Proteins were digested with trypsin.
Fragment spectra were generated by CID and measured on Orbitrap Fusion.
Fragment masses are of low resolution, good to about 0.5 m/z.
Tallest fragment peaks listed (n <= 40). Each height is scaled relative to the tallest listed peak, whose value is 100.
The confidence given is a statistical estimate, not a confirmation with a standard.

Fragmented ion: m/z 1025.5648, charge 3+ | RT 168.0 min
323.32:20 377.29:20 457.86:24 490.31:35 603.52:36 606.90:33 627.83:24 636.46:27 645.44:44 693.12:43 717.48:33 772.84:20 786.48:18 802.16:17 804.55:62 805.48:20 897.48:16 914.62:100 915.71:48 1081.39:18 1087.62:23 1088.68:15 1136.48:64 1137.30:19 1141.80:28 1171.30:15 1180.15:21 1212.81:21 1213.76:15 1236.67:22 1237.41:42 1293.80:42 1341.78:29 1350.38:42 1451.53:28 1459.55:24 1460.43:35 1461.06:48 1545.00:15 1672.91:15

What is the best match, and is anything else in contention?
#1 (+229.16)-FLLNSPWTTIEAMEANLPGDLK(+229.16)R - 0.99

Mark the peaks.
y3^2: 323.32
b1: 377.29
y6^2: 457.86
b2: 490.31
b3: 603.52
y9^2: 606.90
y3: 645.44
b4: 717.48
y12^2: 772.84
b5-H2O: 786.48
b12^2: 802.16
b5: 804.55
b5 13C: 805.48
y6-NH3: 897.48
y6: 914.62
y6 13C: 915.71
b17^2: 1081.39
b7 or y17^2: 1087.62
y18^2: 1136.48
y8: 1141.80
y9: 1212.81
y9 13C: 1213.76
y20^2: 1236.67
y10: 1341.78
y13: 1672.91

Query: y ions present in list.
y3, y6, y8, y9, y10, y12, y13, y18 and y20.

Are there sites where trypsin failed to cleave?
Missed cleavage count: 1; located after K22.